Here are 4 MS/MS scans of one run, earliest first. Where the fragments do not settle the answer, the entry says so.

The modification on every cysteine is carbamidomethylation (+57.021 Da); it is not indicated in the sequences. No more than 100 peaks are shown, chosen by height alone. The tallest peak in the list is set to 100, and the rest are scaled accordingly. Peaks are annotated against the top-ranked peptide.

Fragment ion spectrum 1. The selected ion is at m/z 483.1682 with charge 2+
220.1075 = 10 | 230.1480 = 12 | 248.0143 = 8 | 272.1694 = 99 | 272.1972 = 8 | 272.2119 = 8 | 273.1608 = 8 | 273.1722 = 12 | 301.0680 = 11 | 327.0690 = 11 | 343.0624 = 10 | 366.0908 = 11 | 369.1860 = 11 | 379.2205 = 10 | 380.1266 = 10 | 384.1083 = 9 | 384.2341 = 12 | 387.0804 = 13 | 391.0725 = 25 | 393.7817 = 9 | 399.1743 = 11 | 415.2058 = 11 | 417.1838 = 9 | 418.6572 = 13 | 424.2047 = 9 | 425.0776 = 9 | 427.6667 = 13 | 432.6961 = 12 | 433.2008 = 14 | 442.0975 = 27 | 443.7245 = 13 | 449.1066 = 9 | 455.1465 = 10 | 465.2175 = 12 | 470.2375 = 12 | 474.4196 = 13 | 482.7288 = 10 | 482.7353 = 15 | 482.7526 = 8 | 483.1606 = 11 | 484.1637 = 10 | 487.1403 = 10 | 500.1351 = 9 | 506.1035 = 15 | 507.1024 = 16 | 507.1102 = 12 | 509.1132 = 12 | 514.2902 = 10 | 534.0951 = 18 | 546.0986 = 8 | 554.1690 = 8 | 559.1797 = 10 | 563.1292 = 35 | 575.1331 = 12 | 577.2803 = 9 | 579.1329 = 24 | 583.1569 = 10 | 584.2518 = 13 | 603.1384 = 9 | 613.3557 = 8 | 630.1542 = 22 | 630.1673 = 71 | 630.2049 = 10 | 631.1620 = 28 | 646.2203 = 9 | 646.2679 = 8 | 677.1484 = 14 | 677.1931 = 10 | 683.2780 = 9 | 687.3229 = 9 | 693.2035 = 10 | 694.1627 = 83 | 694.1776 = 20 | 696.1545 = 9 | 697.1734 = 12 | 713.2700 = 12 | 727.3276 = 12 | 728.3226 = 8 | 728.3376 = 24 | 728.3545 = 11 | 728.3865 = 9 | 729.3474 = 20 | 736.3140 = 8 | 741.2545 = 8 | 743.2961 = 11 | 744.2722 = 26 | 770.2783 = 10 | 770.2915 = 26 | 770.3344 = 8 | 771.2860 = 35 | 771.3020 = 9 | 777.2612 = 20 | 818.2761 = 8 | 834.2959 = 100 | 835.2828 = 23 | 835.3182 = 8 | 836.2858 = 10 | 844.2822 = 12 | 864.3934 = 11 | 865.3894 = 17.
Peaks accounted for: y6 = 834.2959 | y2 = 272.1694 | b5 = 694.1627 | b4 = 579.1329 | y5 = 777.2612 | y4-CH4SO = 470.2375 | y3-H2O = 369.1860 | y5-H2O 2+ = 380.1266
Proposed peptides: {"MGY[Phospho]M[Oxidation]DPR": 0.99}
Elemental formula: C36H57N10O15PS2
Calculated monoisotopic mass: 964.3184 Da
Neutral mass: 964.322 Da

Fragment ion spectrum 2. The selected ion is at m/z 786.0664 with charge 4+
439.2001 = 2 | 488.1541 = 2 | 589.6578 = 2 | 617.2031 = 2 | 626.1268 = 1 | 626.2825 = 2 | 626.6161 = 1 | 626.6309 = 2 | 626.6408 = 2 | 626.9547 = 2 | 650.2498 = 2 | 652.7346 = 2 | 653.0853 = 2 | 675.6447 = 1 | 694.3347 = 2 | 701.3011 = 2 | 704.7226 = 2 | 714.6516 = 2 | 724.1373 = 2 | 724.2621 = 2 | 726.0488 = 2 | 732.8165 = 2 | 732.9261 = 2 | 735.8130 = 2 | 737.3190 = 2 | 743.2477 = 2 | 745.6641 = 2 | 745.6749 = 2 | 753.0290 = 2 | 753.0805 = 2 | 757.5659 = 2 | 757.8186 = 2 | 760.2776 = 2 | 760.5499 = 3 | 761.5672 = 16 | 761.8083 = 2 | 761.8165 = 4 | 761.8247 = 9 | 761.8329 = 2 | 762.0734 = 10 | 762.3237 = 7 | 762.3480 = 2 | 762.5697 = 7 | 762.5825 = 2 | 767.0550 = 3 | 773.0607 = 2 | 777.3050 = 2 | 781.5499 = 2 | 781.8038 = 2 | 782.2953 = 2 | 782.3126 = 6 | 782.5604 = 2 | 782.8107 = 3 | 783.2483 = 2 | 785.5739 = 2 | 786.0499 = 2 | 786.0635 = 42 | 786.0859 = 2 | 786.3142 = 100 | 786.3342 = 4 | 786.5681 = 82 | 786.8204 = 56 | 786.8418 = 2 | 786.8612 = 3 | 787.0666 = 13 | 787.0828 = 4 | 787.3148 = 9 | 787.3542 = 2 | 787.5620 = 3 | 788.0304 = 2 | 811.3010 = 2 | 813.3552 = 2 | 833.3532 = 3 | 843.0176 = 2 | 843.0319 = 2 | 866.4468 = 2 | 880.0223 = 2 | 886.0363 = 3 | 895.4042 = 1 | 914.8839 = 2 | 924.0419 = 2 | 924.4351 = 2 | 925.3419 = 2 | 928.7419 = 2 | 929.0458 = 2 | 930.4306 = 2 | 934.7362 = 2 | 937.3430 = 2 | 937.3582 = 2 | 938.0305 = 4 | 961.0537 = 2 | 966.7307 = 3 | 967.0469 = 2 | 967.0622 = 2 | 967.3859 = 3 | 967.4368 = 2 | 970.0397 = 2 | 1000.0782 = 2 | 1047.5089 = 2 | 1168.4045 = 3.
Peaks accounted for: precursor 4+ isotope = 786.3142 | precursor 4+ 2nd isotope = 786.5681 | precursor 4+ 3rd isotope = 786.8204 | precursor 4+ = 786.0635 | precursor-H3PO4 4+ = 761.5672 | precursor-H3PO4 4+ 2nd isotope = 762.0734 | precursor-H3PO4 4+ isotope = 761.8247 | precursor-H3PO4 4+ 3rd isotope = 762.3237 | precursor-H3PO4 4+ isotope = 761.8165 | b11-H3PO4 = 1168.4045 | y24 3+ = 966.7307 | precursor-H2O 4+ = 781.5499 | precursor-NH3 4+ = 781.8038 | y24 3+ isotope = 967.0622 | b4 = 488.1541 | b7 = 811.3010 | b5 = 617.2031 | y12-H3PO4 2+ = 694.3347 | y8 = 1047.5089 | b13 2+ = 760.2776
Proposed peptides: {"NEEDEGHSNSS[Phospho]PRHS[Phospho]EAATAQREEWK": 0.40, "NEEDEGHS[Phospho]NSSPRHS[Phospho]EAATAQREEWK": 0.15, "NEEDEGHSNS[Phospho]SPRHS[Phospho]EAATAQREEWK": 0.15}
Positional isomers that this scan does not fully resolve.
Neutral mass: 3140.236 Da

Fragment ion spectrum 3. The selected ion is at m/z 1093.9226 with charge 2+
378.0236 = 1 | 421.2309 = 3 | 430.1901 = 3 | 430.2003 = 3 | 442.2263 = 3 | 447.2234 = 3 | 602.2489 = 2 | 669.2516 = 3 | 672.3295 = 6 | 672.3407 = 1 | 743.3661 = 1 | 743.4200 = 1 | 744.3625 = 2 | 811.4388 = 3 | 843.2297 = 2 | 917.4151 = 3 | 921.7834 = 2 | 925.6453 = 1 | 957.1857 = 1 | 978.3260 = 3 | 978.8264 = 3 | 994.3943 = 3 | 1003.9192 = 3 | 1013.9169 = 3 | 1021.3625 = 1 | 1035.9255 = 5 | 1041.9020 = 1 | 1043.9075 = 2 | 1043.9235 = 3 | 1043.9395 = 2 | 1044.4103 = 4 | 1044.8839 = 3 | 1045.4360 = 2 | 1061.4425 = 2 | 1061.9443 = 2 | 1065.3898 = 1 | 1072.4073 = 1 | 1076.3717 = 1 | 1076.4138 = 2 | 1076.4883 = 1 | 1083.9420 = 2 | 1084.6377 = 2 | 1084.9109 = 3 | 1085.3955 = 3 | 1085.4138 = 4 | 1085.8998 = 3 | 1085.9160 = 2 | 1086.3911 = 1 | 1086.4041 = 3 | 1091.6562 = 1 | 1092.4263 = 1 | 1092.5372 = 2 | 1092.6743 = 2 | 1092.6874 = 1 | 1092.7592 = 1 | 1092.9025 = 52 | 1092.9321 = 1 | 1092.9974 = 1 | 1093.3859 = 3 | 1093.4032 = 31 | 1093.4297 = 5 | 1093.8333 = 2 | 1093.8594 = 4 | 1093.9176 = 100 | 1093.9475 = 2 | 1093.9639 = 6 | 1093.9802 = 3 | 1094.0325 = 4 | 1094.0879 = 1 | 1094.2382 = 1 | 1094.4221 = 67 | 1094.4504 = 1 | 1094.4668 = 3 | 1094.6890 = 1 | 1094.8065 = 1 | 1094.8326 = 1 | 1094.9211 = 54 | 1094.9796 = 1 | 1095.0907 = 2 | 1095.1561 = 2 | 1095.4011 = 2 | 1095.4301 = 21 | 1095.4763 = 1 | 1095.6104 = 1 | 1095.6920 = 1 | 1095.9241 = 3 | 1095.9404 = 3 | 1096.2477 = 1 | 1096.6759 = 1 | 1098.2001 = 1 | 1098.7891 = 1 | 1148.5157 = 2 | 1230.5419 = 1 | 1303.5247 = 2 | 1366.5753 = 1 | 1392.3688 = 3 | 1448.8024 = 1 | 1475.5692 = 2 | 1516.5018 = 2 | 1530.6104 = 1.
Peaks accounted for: precursor 2+ = 1093.9176 | y7 = 672.3295 | precursor-H2O 2+ isotope = 1085.4138 | precursor-H2O 2+ = 1084.9109 | y4 = 447.2234 | precursor-NH3 2+ isotope = 1085.8998 | b4 = 430.1901 | precursor-NH3 2+ = 1085.3955 | precursor-NH3 2+ 2nd isotope = 1086.4041 | b6 = 602.2489 | precursor-H2O 2+ 2nd isotope = 1085.9160 | y13 = 1230.5419 | y8 = 743.3661
Proposed peptides: {"NSVEGDSTS[Phospho]DAEGDAGPAGQDK": 0.35, "NSVEGDS[Phospho]TSDAEGDAGPAGQDK": 0.35, "NSVEGDST[Phospho]SDAEGDAGPAGQDK": 0.15}
Positional isomers that this scan does not fully resolve.
Neutral mass: 2185.831 Da

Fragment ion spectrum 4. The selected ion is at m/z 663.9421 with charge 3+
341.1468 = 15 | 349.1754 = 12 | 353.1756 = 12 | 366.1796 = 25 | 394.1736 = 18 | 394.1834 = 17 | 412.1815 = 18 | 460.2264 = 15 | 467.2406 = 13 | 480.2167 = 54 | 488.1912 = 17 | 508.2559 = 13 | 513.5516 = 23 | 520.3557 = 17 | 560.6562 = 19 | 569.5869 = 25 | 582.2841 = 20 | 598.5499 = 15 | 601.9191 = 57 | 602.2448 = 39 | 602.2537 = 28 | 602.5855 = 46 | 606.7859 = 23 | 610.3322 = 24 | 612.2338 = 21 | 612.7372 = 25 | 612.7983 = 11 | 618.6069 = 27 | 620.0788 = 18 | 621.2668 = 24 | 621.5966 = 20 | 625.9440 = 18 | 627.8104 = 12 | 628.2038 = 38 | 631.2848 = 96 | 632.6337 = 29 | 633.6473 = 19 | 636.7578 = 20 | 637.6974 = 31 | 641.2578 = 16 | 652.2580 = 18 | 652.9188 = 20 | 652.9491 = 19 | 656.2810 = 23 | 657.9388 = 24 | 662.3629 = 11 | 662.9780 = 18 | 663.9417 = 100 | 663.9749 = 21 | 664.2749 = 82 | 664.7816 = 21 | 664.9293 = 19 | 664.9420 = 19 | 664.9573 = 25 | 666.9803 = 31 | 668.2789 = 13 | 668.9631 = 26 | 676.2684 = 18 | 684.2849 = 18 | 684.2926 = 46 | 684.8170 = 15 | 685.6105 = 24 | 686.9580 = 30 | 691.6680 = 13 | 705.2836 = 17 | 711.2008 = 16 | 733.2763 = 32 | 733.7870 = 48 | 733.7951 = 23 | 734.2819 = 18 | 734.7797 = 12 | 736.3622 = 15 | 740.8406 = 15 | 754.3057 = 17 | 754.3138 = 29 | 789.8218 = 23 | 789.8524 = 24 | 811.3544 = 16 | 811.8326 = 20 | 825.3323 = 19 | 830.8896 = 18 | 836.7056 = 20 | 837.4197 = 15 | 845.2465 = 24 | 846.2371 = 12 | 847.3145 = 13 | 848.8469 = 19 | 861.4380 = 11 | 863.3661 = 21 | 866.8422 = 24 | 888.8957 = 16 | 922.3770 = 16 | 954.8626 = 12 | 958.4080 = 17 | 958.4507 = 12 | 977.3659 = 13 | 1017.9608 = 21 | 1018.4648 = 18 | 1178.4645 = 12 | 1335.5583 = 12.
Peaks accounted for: precursor 3+ = 663.9417 | precursor-H3PO4 3+ = 631.2848 | precursor 3+ isotope = 664.2749 | y17 3+ = 601.9191 | y13-H3PO4 2+ = 684.2926 | y17 3+ 2nd isotope = 602.5855 | y13 2+ = 733.2763 | y17 3+ isotope = 602.2537 | precursor-H2O 3+ = 657.9388 | y14 2+ = 789.8218 | b7 = 582.2841 | y15 2+ = 825.3323 | b5-H2O = 394.1736 | b5 = 412.1815 | y11 2+ = 676.2684 | y8 = 958.4080 | y18-NH3 2+ = 922.3770 | b4 = 341.1468 | y14-H3PO4 2+ = 740.8406
Proposed peptides: {"EGPGALGGEPS[Phospho]PPTHS[Phospho]PSR": 0.70, "EGPGALGGEPS[Phospho]PPT[Phospho]HSPSR": 0.10, "EGPGALGGEPS[Phospho]PPTHSPS[Phospho]R": 0.05}
Positional isomers that this scan does not fully resolve.
Neutral mass: 1988.804 Da

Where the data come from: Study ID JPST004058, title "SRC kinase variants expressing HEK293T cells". Source organism: Homo sapiens. HEK293T cells expressing GFP-fused SRC kinase domain variants were compared with GFP-only control cells. Phosphopeptides were enriched and analysed by phosphoproteomics to study the effects of the variants. The enzyme used for digestion was trypsin.